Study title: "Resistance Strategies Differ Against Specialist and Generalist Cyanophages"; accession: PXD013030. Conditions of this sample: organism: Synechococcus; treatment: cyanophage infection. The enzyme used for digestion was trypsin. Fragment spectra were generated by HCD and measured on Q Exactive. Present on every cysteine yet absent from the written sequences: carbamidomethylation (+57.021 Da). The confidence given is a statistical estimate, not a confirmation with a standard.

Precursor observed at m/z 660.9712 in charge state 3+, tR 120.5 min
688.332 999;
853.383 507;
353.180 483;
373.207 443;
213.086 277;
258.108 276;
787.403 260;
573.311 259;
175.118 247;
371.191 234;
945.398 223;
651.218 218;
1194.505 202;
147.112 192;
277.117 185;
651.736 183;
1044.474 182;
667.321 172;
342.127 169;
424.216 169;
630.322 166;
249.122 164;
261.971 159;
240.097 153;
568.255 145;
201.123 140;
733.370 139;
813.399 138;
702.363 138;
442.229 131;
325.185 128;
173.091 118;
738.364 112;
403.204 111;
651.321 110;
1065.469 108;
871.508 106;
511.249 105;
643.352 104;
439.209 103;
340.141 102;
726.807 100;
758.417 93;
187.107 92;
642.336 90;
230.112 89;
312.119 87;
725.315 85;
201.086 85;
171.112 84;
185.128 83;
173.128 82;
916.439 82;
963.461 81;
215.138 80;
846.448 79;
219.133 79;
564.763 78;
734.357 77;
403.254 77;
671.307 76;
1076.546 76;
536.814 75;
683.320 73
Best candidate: AMHVEVADPDEVN[+0.9840]GINNR (confident, 99%)
Modifications: deamidation on N13
Formula: C81H129N25O31S
Theoretical neutral mass: 1979.9007 Da
Backbone bonds with an ion: 12 of 17
Observed mass: 1979.892 Da
Order not fixed by the main ion series: A1-H3, P9-D10, G14-I15
Peak assignments:
| m/z | ion |
|---|---|
| 175.12 | y1 |
| 403.20 | y3 |
| 573.31 | y5 |
| 688.33 | y6 |
| 787.40 | y7 |
| 916.44 | y8 |
| 564.76 | y10++ |
| 340.14 | b3 |
| 439.21 | b4 |
| 568.26 | b5 |
| 667.32 | b6 |
| 738.36 | b7 |
| 853.38 | b8 |
| 1065.47 | b10 |
| 1194.51 | b11 |
| 671.31 | y6-NH3 |
| 342.13 | int PDE |